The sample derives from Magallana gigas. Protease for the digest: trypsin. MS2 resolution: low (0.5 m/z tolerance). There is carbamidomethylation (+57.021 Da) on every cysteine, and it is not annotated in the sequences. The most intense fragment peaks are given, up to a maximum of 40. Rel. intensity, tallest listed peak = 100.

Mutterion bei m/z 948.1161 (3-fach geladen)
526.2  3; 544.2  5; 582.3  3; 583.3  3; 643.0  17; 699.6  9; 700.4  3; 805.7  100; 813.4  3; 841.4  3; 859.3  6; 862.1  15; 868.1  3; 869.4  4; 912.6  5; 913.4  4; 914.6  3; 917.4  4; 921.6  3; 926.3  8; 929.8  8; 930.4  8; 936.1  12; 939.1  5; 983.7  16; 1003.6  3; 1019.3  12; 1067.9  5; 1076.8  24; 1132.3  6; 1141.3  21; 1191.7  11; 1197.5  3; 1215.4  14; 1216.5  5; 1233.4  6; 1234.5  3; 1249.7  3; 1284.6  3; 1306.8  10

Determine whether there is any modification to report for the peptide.
No, none to report.

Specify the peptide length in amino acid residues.
The peptide is 25 residues long.

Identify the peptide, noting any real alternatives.
ETDDTEDADQIPDIPLDKDDILEVK [very high, 99%]

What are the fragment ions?
1284.6 is y11; 643.0 is y11^2+; 699.6 is y12^2+; 805.7 is y14^2+; 862.1 is y15^2+; 926.3 is y16^2+; 983.7 is y17^2+; 1019.3 is y18^2+; 1076.8 is y19^2+; 1141.3 is y20^2+; 1191.7 is y21^2+; 1306.8 is y23^2+; 1233.4 is b11; 813.4 is y7-H2O; 544.2 is b5-H2O; 859.3 is b8-H2O; 1215.4 is b11-H2O

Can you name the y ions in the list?
y11, y12, y14, y15, y16, y17, y18, y19, y20, y21 and y23.

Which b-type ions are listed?
b11.